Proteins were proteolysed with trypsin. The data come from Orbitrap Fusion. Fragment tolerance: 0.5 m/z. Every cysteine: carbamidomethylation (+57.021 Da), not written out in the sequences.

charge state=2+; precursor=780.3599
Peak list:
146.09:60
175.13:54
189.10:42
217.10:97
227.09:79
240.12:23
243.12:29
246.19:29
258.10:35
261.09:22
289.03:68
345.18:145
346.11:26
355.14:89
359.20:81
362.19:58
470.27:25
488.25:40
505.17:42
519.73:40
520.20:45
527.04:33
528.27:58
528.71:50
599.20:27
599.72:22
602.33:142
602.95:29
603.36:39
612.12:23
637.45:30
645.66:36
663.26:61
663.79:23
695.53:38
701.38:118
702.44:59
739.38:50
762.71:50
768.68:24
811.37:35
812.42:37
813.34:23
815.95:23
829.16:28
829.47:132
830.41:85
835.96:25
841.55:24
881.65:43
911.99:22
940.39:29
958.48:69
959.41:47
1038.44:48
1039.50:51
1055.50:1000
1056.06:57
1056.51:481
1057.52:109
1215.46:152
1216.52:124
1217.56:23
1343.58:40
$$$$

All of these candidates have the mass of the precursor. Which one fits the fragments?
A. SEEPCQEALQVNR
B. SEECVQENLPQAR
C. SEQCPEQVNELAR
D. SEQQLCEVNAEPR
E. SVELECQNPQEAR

Option C. Compare the matched b and y ions: 7 for A, 6 for B, 15 for C, 5 for D and 3 for E.

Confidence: confident
Interpreted peaks: 1055.50 [y(9)], 1215.46 [y(10)], 345.18 [b(3)], 602.33 [y(5) or b(5)], 829.47 [y(7)], 1216.52 [y(10) isotope], 701.38 [y(6)], 217.10 [b(2)], 830.41 [y(7) isotope], 359.20 [y(3)], 702.44 [y(6) isotope], 528.27 [y(9) 2+], 175.13 [y(1)], 1038.44 [y(9)-NH3], 189.10 [a(2)], 505.17 [b(4)], 488.25 [y(4)], 1343.58 [y(11)], 812.42 [y(7)-NH3], 811.37 [y(7)-H2O], 246.19 [y(2)], 470.27 [y(4)-H2O], 813.34 [y(7)-NH3 isotope]